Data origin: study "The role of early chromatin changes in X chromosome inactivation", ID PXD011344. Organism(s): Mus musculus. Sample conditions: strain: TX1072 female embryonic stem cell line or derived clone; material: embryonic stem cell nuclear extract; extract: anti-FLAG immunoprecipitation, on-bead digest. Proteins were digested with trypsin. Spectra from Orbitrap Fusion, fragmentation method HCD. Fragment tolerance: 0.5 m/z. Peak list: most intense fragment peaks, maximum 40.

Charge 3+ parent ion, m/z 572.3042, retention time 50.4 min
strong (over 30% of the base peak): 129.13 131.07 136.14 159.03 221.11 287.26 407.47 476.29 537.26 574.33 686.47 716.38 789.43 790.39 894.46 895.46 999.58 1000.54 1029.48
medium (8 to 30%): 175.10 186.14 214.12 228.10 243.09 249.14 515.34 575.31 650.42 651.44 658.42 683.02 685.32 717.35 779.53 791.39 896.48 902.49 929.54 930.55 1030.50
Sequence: SASVNKEPICLPGIMR, 0.99
Modified residues: none | Molecular formula: C73H127N21O22S2 | Theoretical neutral mass: 1713.8906 Da | Precursor error: +0.1 ppm | Cleavages seen: 8 of 15 | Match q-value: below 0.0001 | Protein: LIM domain only 7 (Lmo7, A0AAQ4VMW3) | Taxon: Mus musculus | Measured neutral mass: 1713.891 Da
Peak assignments:
- y5²⁺, 287.26
- y7, 789.43
- b2, 159.03
- a2, 131.07
- y9, 999.58
- b7, 716.38
- y7 isotope, 790.39
- y6, 686.47
- y4, 476.29
- b8²⁺, 407.47
- y9 isotope, 1000.54
- b10, 1029.48
- y1, 175.10
- b10²⁺, 515.34
- b7 isotope, 717.35
- b3-H2O, 228.10
- y8, 902.49
- b10 isotope, 1030.50